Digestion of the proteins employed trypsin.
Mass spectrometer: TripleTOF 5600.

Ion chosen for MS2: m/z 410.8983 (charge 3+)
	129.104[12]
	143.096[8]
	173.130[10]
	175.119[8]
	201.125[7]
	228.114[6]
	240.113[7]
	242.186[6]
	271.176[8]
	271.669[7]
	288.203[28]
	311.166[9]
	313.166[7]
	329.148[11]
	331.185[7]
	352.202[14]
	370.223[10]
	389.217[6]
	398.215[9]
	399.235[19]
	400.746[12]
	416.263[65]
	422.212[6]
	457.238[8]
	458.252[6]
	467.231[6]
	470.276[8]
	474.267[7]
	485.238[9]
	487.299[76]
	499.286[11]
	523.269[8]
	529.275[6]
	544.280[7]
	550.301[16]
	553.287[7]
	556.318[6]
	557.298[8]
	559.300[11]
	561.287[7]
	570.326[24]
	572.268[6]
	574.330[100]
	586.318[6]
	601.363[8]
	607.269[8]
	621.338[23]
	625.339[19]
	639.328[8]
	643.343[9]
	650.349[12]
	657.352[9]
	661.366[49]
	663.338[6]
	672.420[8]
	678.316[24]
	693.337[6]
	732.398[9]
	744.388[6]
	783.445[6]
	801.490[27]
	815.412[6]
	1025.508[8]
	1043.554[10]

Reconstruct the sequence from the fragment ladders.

Taking the precursor at m/z 410.8983 with its charge of 3+, we get a neutral mass of 1229.673 Da.

Starting from water plus a proton (19.018), the y series reads from the C-terminus:
y1 175.119: +156.101 = R
y2 288.203: +113.084 = L/I
y3 416.263: +128.060 = Q
y4 487.299: +71.036 = A
y5 574.330: +87.031 = S
y6 661.366: +87.036 = S
y7 732.398: +71.032 = A
Step from the last y ion to MH+: 498.28 = a gap (residues unknown)

From a start of one proton (1.007), the b ions read from the N-terminal end:
b2 242.186: +241.179 = a gap consistent with K + L/I
b4 499.286: +257.100 = a gap consistent with A + W, or E + Q
b5 570.326: +71.040 = A
b6 657.352: +87.026 = S
b7 744.388: +87.036 = S
b8 815.412: +71.024 = A
From the final b ion to the whole peptide (MH+ minus water): 397.26 = a gap (residues unknown)

These singly charged ions give only part of the sequence: [241.179 Da][257.100 Da]ASSAQLR. L = Leu or Ile.

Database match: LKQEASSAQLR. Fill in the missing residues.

241.179 = LK (calculated 241.179)
257.100 = QE (calculated 257.101)
The whole peptide comes to 1229.673 Da, against 1229.673 measured.

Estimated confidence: firm
Assignments:
175.119: y1
242.186: b2
271.176: y2-NH3
288.203: y2
331.185: y6^2+
399.235: y3-NH3
416.263: y3
457.238: internal-KQEA
470.276: y4-NH3
487.299: y4
499.286: b4
550.301: y10-H2O^2+
556.318: y5-H2O
557.298: y5-NH3
559.300: y10^2+
570.326: b5
574.330: y5
643.343: y6-H2O
657.352: b6
661.366: y6
732.398: y7
744.388: b7
815.412: b8